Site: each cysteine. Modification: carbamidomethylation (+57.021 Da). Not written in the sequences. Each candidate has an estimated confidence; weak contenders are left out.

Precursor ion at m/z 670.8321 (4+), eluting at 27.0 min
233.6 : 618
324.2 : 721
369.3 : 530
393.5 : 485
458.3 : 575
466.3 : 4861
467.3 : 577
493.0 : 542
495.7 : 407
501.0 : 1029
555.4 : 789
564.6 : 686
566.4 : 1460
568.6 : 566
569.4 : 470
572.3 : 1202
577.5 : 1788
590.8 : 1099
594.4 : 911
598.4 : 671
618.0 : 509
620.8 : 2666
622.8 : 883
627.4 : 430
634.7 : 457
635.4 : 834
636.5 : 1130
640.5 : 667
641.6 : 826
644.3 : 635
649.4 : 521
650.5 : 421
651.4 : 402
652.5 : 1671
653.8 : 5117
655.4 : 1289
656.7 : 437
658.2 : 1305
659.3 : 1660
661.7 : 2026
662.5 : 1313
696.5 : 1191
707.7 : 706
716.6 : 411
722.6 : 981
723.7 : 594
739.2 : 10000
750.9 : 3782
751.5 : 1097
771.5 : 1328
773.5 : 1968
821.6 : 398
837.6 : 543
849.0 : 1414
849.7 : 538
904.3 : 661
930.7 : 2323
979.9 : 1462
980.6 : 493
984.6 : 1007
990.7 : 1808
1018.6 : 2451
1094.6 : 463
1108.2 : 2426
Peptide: HHQNMHYAPQQQPVYVQQPPPR (prob. 0.99)
Chemical formula: C119H174N38O32S
Monoisotopic mass: 2679.2877 Da
Error: +4.3 ppm
Matched intensity: 53%
Protein match: Lipid-anchored plasma membrane protein CPP3 (CPP3, Q6Q5X2)
Protein positions: 3-24
Neutral mass: 2679.299 Da
Peak annotations:
233.6 : 618 = ?
324.2 : 721 = ?
369.3 : 530 = y3
393.5 : 485 = ?
458.3 : 575 = ?
466.3 : 4861 = y4
467.3 : 577 = y4 M+1
493.0 : 542 = y8++
495.7 : 407 = ?
501.0 : 1029 = ?
555.4 : 789 = ?
564.6 : 686 = ?
566.4 : 1460 = b14+++
568.6 : 566 = ?
569.4 : 470 = ?
572.3 : 1202 = ?
577.5 : 1788 = ?
590.8 : 1099 = y10++
594.4 : 911 = y5
598.4 : 671 = ?
618.0 : 509 = ?
620.8 : 2666 = b15+++
622.8 : 883 = b10++
627.4 : 430 = ?
634.7 : 457 = ?
635.4 : 834 = ?
636.5 : 1130 = ?
640.5 : 667 = ?
641.6 : 826 = ?
644.3 : 635 = ?
649.4 : 521 = ?
650.5 : 421 = ?
651.4 : 402 = ?
652.5 : 1671 = ?
653.8 : 5117 = b16+++
655.4 : 1289 = ?
656.7 : 437 = ?
658.2 : 1305 = ?
659.3 : 1660 = ?
661.7 : 2026 = ?
662.5 : 1313 = ?
696.5 : 1191 = b17+++
707.7 : 706 = ?
716.6 : 411 = ?
722.6 : 981 = ?
723.7 : 594 = ?
739.2 : 10000 = b18+++
750.9 : 3782 = b12++
751.5 : 1097 = ?
771.5 : 1328 = b19+++
773.5 : 1968 = ?
821.6 : 398 = y7
837.6 : 543 = ?
849.0 : 1414 = b14++
849.7 : 538 = ?
904.3 : 661 = ?
930.7 : 2323 = b15++
979.9 : 1462 = b16++
980.6 : 493 = ?
984.6 : 1007 = y8
990.7 : 1808 = ?
1018.6 : 2451 = ?
1094.6 : 463 = ?
1108.2 : 2426 = b18++

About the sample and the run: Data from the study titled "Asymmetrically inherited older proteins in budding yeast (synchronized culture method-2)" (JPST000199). Sample source (organism): Saccharomyces cerevisiae. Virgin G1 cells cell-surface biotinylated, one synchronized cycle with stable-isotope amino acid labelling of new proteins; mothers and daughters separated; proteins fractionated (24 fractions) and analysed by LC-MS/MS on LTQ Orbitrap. Experimental condition: run type: fraction series; material: daughter cells; time: one synchronized cell cycle from virgin G1 cells; fraction: 20. enzyme=trypsin. Mass spectrometer used: LTQ Orbitrap. The fragment scans are low resolution (about ±0.5 m/z).